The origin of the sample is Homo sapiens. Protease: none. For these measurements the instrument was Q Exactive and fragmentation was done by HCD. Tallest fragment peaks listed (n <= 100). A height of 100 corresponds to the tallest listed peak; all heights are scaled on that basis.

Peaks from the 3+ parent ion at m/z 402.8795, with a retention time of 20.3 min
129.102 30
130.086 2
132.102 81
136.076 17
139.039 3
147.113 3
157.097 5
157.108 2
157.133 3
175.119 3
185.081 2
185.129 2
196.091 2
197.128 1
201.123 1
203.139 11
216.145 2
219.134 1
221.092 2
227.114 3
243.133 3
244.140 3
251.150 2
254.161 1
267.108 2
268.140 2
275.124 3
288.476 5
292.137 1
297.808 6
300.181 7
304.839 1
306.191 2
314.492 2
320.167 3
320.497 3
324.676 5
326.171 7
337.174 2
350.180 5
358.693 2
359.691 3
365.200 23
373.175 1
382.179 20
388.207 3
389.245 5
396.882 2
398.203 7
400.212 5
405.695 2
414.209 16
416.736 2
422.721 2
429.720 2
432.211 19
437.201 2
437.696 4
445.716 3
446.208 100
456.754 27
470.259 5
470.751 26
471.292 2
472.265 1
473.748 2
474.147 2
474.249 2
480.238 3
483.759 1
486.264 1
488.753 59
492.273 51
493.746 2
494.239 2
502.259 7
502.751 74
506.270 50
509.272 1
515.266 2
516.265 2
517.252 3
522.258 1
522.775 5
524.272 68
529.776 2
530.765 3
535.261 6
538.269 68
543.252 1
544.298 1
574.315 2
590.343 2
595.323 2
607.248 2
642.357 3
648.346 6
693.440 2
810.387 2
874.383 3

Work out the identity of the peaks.
446.21 -> b7(2+); 132.10 -> y1; 502.75 -> b8(2+); 538.27 -> b9(2+); 382.18 -> b6(2+); 414.21 -> b4-CH4SO; 203.14 -> y2; 437.70 -> b7-NH3(2+); 227.11 -> b2-NH3; 874.38 -> b7-NH3; 244.14 -> b2; 607.25 -> b5; 437.20 -> b7-H2O(2+); 185.13 -> y2-H2O; 196.09 -> b3(2+); 494.24 -> b8-NH3(2+); 493.75 -> b8-H2O(2+); 216.15 -> a2; 543.25 -> b5-CH4SO; 373.18 -> b6-H2O(2+)

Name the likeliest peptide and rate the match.
1. SRM[+15.9949]SERQLAL	secure